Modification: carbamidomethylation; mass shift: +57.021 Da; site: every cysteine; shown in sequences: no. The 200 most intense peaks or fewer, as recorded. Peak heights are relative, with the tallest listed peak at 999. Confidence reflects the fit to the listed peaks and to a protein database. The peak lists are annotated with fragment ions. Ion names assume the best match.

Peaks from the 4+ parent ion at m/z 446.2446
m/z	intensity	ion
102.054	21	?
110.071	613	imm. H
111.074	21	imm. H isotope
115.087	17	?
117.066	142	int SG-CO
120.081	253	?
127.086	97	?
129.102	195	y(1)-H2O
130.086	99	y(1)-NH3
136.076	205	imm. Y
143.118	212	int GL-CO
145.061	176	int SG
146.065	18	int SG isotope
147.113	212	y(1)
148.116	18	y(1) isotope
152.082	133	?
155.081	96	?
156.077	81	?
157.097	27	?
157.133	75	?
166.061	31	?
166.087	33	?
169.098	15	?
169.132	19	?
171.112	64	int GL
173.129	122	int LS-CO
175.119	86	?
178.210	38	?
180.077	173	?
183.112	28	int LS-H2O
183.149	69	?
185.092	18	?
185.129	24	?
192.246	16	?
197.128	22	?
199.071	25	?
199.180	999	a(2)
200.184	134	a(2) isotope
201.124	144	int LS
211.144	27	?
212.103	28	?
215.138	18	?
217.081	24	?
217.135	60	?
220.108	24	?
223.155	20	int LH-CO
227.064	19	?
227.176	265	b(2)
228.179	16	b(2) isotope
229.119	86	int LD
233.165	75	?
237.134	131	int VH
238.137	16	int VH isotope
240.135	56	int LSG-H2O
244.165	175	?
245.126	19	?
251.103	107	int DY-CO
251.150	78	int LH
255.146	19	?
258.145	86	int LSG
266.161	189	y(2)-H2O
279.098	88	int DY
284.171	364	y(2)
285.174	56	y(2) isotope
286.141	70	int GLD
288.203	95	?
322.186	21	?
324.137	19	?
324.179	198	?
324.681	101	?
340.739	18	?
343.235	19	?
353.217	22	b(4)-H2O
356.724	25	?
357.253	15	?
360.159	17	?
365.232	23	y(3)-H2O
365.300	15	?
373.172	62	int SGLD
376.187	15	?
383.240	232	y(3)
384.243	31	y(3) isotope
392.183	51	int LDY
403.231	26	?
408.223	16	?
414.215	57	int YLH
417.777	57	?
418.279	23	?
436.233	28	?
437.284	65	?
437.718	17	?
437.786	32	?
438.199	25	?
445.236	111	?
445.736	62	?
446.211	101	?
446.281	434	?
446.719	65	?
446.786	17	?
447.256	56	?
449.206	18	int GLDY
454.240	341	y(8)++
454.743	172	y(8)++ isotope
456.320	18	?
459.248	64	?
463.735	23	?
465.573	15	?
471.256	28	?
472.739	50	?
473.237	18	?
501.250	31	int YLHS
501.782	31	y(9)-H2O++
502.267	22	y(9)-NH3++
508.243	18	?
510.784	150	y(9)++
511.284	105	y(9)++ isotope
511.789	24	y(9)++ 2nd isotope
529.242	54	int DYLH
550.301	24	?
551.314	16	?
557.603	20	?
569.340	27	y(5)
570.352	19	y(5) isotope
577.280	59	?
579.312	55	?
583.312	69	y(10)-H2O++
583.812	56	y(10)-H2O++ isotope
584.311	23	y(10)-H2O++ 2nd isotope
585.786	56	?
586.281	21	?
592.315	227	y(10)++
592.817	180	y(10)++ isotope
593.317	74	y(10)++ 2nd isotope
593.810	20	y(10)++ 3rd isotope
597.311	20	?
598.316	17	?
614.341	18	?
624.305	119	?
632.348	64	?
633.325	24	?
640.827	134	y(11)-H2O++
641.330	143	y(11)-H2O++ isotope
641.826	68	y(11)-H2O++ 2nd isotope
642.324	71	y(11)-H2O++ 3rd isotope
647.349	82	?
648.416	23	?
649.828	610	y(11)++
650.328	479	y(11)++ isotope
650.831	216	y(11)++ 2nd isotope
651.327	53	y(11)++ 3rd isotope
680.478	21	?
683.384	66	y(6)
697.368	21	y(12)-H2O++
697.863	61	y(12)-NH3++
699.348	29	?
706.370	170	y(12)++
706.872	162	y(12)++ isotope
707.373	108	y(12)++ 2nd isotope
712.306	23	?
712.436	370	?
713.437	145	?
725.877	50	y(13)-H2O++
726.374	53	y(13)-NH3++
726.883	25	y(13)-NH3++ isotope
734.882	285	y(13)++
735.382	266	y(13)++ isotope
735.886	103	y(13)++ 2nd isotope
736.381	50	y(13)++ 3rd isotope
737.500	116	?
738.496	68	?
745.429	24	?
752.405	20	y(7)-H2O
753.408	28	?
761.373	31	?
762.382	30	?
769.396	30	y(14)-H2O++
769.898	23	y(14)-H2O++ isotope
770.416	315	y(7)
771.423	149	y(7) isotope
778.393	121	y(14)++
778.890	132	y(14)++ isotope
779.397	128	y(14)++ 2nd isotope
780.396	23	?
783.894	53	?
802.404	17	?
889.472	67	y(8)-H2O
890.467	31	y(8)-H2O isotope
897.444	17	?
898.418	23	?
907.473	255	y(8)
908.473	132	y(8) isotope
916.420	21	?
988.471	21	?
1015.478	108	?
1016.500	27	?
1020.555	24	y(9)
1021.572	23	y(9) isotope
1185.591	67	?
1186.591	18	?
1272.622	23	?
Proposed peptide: LLSGLDYLHSNSVVHK (0.99)
Elemental formula: C80H128N22O24; Theoretical neutral mass: 1780.9472 Da; Intensity explained: 67%; Backbone bonds with an ion: 13 of 15; Measured neutral mass: 1780.949 Da; Specificity: one end was not made by the enzyme; Stretches of unproven order: S12-V13

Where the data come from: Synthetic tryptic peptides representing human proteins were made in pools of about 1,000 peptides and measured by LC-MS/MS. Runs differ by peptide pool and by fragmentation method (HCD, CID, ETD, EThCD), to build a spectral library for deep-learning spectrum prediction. Recorded for this sample: run type: standard; material: synthetic tryptic peptide pool. The peptide ions were fragmented by HCD; the mass spectrometer was Orbitrap Fusion ETD. Origin: chemical peptide synthesis.